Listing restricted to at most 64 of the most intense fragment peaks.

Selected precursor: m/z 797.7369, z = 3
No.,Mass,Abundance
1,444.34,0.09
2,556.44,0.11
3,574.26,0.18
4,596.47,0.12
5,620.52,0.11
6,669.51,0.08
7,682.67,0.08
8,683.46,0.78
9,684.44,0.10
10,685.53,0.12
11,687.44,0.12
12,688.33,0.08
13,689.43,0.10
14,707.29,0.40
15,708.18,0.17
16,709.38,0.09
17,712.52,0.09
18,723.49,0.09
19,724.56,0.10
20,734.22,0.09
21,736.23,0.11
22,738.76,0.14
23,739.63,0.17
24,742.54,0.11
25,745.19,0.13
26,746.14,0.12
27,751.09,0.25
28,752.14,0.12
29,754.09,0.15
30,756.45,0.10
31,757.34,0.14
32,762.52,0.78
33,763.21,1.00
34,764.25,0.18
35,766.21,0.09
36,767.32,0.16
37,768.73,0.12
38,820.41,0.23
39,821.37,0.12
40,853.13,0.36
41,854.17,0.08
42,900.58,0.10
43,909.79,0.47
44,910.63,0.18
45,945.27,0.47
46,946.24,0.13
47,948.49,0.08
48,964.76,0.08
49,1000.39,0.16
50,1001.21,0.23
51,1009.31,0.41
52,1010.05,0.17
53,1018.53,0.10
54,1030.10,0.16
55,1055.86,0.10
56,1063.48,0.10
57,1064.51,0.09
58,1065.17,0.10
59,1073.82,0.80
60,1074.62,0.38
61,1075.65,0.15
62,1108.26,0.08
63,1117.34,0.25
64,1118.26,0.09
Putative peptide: [+57.0215]-TSEQALLDTIAKDGAISEASDAK, 0.40; else TSE[+57.0215]QALLDTIAKDGAISEASDAK, 0.30
Too few site-determining ions to place the modification firmly.
Assigned peaks for the leading candidate:
- y7, 707.29
- y8, 820.41
- y10, 948.49
- y11, 1063.48
- y12^2+, 596.47
- y17^2+, 853.13
- y18^2+, 909.79
- y19^2+, 945.27
- y20^2+, 1009.31
- y21^2+, 1073.82
- y22^2+, 1117.34
- b5, 574.26
- b6, 687.44
- b14^2+, 751.09
- b20^2+, 1030.10
- y7 M+1, 708.18
- y8 M+1, 821.37

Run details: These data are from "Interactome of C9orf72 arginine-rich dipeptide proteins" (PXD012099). The sample was prepared from Drosophila melanogaster. For digestion, trypsin was used. Instrument and fragmentation method: LTQ Orbitrap Velos, CID. MS2 resolution: low (0.5 m/z tolerance).